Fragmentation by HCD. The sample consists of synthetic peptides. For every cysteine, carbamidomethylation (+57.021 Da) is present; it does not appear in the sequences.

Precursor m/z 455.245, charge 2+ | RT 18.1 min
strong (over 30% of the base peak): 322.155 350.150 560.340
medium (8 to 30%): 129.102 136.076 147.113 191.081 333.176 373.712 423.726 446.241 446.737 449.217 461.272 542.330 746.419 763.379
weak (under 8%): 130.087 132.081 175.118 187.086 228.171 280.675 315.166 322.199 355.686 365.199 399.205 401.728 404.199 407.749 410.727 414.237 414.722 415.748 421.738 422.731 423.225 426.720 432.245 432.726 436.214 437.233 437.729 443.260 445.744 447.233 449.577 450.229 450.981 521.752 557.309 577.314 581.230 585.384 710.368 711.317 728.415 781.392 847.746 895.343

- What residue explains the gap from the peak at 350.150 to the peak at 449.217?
  For a gap of 99.067, the match is valine (V), with residue mass 99.068.

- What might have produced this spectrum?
  YWVKGEK
Probability correct: 95%

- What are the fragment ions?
  y1-H2O+ 129.10
y1-NH3+ 130.09
imm Y 136.08
y1+ 147.11
internal VK 228.17
y5++ 280.68
y3-H2O+ 315.17
a2+ 322.16
y3+ 333.18
b2+ 350.15
y6-NH3++ 365.20
y6++ 373.71
internal VKGE 414.24
y4-H2O+ 443.26
precursor-H2O++ 446.24
b3+ 449.22
y4+ 461.27
y5-H2O+ 542.33
y5+ 560.34
b4+ 577.31
y6-H2O+ 728.42
y6+ 746.42
b6+ 763.38

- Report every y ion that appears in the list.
  y1, y3, y4, y5 and y6.

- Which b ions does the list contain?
  b2, b3, b4 and b6.

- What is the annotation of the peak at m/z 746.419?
  You are looking at y6+ at m/z 746.419, which corresponds to the last 6 residues (WVKGEK), charge 1+.